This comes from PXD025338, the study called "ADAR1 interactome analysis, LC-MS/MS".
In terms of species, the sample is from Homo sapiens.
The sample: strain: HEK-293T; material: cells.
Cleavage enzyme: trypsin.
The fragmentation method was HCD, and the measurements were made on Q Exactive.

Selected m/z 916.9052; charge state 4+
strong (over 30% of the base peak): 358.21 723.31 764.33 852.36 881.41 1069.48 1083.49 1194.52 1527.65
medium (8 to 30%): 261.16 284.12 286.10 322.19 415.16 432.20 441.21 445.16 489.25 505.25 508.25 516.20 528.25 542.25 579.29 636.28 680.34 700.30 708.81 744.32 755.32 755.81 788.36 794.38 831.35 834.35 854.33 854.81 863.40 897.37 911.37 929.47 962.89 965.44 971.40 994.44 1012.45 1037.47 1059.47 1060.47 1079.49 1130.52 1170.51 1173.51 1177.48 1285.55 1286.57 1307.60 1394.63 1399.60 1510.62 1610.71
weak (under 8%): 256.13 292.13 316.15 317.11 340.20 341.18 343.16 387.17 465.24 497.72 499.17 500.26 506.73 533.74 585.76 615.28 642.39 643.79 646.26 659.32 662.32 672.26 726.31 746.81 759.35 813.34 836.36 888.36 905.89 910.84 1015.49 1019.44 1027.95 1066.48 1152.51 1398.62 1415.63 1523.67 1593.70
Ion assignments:
261.16: y2 +NK
358.21: y3 +P
489.25: y4 +M
636.28: y5 +M(+15.99)
723.31: y6 +S
852.36: y7 +E
965.44: y8 +L
1079.49: y9 +N
1194.52: y10 +D
1307.60: y11 +L
1394.63: y12 +S
1523.67: y13 +E
1610.71: y14 +S
1069.48: y19^2
322.19: b3 +ALH
508.25: b5 +GE
579.29: b6 +A
680.34: b7 +T
794.38: b8 +N
881.41: b9 +S
441.21: b9^2
1012.45: b10 +M
506.73: b10^2
1083.49: b11 +A
542.25: b11^2
1170.51: b12 +S
585.76: b12^2
1285.55: b13 +D
1399.60: b14 +N
700.30: b14^2
1527.65: b15 +Q
764.33: b15^2
905.89: b18^2 +PEG
971.40: b19^2 +M
1027.95: b20^2 +I
340.20: y3-H2O
341.18: y3-NH3
659.32: y6-CH4SO
788.36: y7-CH4SO
834.35: y7-H2O
1015.49: y9-CH4SO
1130.52: y10-CH4SO
1177.48: y10-NH3
1593.70: y14-NH3
1037.47: y19-CH4SO^2
1060.47: y19-H2O^2
662.32: b7-H2O
863.40: b9-H2O
432.20: b9-H2O^2
994.44: b10-H2O
497.72: b10-H2O^2
1066.48: b11-NH3
533.74: b11-NH3^2
1152.51: b12-H2O
1510.62: b15-NH3
755.32: b15-H2O^2
755.81: b15-NH3^2
897.37: b18-NH3^2
962.89: b19-NH3^2
1019.44: b20-NH3^2
1398.62: b27-NH3^2
284.12: int. PEG
316.15: int. SLD
317.11: int. SDN
343.16: int. LDN
415.16: int. PEGM
445.16: int. SDNQ
528.25: int. PEGMI
615.28: int. PEGMIS
Match: ALHGEATNSMASDNQPEGMISESLDNLESM(+15.99)MPNK
ID confidence: 70%
Not ruled out: ALHGEATNSMASDNQPEGMISESLDNLESMM(+15.99)PNK [25%]
Localization is not certain.
Species: Homo sapiens